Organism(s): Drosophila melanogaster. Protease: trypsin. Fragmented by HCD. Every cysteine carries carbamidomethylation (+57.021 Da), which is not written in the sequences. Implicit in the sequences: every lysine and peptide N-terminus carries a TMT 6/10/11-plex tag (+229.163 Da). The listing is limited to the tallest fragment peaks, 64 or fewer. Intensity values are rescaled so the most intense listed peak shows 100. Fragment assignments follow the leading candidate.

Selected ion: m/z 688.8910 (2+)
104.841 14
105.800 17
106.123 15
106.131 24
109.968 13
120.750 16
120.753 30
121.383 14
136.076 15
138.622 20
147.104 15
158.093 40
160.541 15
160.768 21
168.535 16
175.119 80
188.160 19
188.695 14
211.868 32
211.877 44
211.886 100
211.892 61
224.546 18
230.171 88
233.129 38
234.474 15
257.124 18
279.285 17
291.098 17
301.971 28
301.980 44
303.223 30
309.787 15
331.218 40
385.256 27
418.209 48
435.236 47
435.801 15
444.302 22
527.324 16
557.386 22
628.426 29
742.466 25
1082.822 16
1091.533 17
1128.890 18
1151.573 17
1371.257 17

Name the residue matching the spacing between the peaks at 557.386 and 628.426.
The match is alanine (A): gap 71.040, residue mass 71.037.

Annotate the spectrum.
mz,ion
175.119,y1 +R
435.236,y3 +PY
331.218,b1 +T
444.302,b2 +I
557.386,b3 +L
628.426,b4 +A
742.466,b5 +N
158.093,y1-NH3
418.209,y3-NH3
303.223,a1
257.124,int ANA
136.076,immonium Y
230.171,cleaved tag

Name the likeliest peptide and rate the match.
TILANAEPYR, high

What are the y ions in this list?
y1 and y3.

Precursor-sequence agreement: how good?
The calculated m/z equals 688.8904; accordingly, the error equals +0.9 ppm.